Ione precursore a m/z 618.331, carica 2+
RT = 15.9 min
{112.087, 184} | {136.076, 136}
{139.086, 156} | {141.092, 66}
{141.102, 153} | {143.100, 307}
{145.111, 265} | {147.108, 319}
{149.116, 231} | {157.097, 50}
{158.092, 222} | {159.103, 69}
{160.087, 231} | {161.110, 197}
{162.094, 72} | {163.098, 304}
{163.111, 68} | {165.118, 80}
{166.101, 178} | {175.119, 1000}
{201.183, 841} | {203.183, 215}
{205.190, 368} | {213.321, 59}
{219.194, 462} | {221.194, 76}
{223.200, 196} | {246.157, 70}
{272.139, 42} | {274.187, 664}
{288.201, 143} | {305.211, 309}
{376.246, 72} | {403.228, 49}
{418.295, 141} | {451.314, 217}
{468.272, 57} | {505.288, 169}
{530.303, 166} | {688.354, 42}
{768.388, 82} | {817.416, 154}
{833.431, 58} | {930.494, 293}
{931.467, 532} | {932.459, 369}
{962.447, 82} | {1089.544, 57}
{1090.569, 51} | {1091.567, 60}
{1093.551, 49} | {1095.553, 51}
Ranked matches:
1) [iTRAQ8plex]-YTTYEVR	80%
2) [iTRAQ8plex]-YTTYLDR	10%
Neutral mass: 1234.647 Da
Marked peaks for the leading candidate: Imm-R-NH3 at 112.087 | Imm-Y at 136.076 | y1-NH3 at 158.092 | y1 at 175.119 | y2 at 274.187 | intact tag at 305.211 | y3 at 403.228 | b1 at 468.272 | y6 at 768.388 | b4 at 833.431

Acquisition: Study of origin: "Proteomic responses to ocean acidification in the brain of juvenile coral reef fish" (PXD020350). This sample is of Acanthochromis polyacanthus origin. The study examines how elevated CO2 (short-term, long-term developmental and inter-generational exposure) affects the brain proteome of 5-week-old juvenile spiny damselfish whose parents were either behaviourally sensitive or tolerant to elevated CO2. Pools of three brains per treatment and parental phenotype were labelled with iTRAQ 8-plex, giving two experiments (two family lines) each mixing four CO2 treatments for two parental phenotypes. Sample details: material: whole brain; time: juvenile, 5 weeks old; extract: protein, tryptic peptides, SCX fractionated; mixed channels: control and elevated CO2 (short-term, long-term, inter-generational) for sensitive and tolerant parental phenotypes. Digestion enzyme: trypsin. Spectra from Q Exactive HF.